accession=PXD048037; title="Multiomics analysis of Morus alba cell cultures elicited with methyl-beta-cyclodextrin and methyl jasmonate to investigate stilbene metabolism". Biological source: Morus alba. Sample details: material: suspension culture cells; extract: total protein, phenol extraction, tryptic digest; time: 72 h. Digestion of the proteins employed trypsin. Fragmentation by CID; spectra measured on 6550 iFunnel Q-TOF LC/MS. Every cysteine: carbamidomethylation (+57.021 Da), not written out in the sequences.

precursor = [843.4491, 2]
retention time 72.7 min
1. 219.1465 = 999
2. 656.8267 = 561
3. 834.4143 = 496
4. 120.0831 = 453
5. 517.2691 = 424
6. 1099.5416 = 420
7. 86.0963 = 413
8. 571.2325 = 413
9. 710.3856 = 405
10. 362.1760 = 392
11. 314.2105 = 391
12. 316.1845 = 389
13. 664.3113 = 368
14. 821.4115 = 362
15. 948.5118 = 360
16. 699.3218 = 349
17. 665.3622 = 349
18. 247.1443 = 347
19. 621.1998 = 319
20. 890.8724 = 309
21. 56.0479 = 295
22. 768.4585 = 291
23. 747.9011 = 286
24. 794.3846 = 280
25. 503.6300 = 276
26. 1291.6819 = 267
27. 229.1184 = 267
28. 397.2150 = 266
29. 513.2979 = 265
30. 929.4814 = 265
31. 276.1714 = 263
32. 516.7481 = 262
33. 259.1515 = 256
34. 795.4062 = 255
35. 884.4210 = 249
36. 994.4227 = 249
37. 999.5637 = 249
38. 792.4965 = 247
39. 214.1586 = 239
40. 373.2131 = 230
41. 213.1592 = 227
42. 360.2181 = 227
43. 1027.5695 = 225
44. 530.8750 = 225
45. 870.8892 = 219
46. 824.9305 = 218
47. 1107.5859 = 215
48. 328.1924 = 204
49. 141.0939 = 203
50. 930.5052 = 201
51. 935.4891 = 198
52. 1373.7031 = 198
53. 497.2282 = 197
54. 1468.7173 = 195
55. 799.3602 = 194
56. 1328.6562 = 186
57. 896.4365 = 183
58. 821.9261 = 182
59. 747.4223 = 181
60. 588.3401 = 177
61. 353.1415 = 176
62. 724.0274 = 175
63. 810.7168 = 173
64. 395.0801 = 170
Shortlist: unassigned
Observed mass: 1684.884 Da